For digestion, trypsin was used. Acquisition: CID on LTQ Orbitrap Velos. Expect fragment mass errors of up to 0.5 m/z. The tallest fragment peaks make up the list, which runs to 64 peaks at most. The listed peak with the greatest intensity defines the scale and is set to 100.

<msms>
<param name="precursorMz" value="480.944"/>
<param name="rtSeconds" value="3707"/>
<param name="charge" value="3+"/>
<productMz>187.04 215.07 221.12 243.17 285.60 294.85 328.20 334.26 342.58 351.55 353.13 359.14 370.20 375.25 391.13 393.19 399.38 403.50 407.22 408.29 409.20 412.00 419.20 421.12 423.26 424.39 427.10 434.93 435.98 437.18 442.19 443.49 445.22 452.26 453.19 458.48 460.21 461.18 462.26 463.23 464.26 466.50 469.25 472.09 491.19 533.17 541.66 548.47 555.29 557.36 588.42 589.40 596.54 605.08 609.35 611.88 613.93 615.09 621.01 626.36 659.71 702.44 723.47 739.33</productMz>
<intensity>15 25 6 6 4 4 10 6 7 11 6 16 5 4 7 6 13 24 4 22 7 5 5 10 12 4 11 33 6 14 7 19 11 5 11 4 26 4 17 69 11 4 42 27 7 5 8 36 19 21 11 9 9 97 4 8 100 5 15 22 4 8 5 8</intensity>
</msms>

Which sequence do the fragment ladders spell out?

Taking the precursor at m/z 480.944 with its charge of 3+, we get a neutral mass of 1439.810 Da.

y-ion series, C-terminus onward, starting at 19.018 (water plus a proton):
y? 359.14: +340.12 = a stretch that the mass alone does not identify
y? 460.21: +101.07 = T
y? 588.42: +128.21 = K/Q
y? 702.44: +114.02 = N
What remains between the final y ion and the whole peptide (MH+)? 738.38 = a stretch that the mass alone does not identify

b series, read from the N-terminus, beginning at a proton (1.007):
b2 215.07: +214.06 = a gap (could be D + V, or L/I + T, in either order)
b3 328.20: +113.13 = L/I
b4 442.19: +113.99 = N
b5 555.29: +113.10 = L/I
b6 626.36: +71.07 = A
b7 739.33: +112.97 = L/I

That gives [gap 214.06]LNLALN(K/Q)T[gap 340.12]; these steps do not settle the rest. Leu and Ile weigh the same, so both are written L.

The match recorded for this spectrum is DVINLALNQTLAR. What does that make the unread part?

DV accounts for the 214.06 gap (calc. 214.095).
LAR accounts for the 340.12 gap (calc. 340.222).
Calculated mass 1439.810 Da; observed 1439.810 Da.

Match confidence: 0.99
Peak assignments:
mz,ion
187.04,a2+
215.07,b2+
328.20,b3+
351.55,y6++
359.14,y3+
370.20,b7++
408.29,y7++
434.93,y8-H2O++
442.19,b4+
460.21,y4+
461.18,y4+ isotope
548.47,y10-H2O++
555.29,b5+
557.36,y10++
588.42,y5+
609.35,b6-NH3+
613.93,y11++
626.36,b6+
702.44,y6+
739.33,b7+